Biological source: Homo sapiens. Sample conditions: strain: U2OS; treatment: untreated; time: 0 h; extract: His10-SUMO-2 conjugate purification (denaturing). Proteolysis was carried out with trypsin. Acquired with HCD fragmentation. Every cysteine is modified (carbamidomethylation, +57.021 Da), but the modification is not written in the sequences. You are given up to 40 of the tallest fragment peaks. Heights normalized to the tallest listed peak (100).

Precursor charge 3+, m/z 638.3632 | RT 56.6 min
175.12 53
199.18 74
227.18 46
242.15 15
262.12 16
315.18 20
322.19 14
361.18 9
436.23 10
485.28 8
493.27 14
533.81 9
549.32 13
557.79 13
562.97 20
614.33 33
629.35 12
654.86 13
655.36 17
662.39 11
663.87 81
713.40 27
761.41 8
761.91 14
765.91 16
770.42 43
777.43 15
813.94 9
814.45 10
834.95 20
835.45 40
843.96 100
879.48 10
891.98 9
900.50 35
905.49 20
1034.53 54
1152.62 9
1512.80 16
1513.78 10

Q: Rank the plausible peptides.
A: ILFNVVLEAREPGSGRR - 0.99

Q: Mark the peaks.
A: y1 = 175.12 | a2 = 199.18 | b2 = 227.18 | FN internal = 262.12 | y6²⁺ = 315.18 | FNV internal = 361.18 | y9²⁺ = 493.27 | y10²⁺ = 557.79 | y15³⁺ = 562.97 | y11²⁺ = 614.33 | y6 = 629.35 | y12-H2O²⁺ = 654.86 | y12-NH3²⁺ = 655.36 | y12²⁺ = 663.87 | y13²⁺ = 713.40 | y14-H2O²⁺ = 761.41 | y14-NH3²⁺ = 761.91 | y14²⁺ = 770.42 | y15-H2O²⁺ = 834.95 | y15-NH3²⁺ = 835.45 | y15²⁺ = 843.96 | y16-NH3²⁺ = 891.98 | y16²⁺ = 900.50